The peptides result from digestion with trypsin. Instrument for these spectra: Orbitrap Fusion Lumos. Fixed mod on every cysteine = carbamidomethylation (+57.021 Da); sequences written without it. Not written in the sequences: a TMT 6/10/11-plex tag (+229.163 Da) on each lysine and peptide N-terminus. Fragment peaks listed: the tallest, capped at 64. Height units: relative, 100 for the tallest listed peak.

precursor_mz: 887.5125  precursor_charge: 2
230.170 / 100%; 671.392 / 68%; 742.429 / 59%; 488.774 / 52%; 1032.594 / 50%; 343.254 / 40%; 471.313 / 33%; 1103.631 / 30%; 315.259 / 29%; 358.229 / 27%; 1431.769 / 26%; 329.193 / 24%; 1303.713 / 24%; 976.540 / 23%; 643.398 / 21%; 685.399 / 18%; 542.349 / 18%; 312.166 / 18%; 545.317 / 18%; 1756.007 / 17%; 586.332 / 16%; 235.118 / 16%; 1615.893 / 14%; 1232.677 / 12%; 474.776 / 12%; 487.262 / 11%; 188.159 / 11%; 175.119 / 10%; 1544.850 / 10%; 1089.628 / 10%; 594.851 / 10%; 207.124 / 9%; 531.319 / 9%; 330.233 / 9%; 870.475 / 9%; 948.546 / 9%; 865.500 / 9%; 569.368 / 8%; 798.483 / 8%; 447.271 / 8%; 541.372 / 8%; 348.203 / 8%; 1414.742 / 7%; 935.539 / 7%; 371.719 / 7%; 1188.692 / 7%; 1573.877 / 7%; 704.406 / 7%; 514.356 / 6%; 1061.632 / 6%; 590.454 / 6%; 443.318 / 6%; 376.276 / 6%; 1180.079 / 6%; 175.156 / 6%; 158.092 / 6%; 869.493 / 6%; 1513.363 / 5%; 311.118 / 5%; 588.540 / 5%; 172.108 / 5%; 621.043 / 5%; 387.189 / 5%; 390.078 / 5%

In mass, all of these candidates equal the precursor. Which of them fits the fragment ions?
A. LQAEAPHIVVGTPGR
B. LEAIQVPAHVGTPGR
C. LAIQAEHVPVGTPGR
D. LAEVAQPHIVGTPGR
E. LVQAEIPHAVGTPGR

Result: A, LQAEAPHIVVGTPGR. In terms of matched b and y ions, the counts are 23 for A, 8 for B, 8 for C, 8 for D and 8 for E.

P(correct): 0.99
Ion assignments:
y1-NH3: 158.092
y1: 175.119
int(PH-CO): 207.124
tag ion: 230.170
int(PH): 235.118
y3-NH3: 312.166
a1: 315.259
y3: 329.193
b1: 343.254
int(PHI): 348.203
a2: 443.318
int(PHIV): 447.271
b2: 471.313
y5: 487.262
b7 2+: 488.774
a3: 514.356
b3: 542.349
b8 2+: 545.317
y6: 586.332
b9 2+: 594.851
a4: 643.398
b4: 671.392
y7: 685.399
b5: 742.429
y8: 798.483
y9: 935.539
a7: 948.546
b7: 976.540
y10: 1032.594
a8: 1061.632
b8: 1089.628
y11: 1103.631
b9: 1188.692
y12: 1232.677
y13: 1303.713
y14-NH3: 1414.742
y14: 1431.769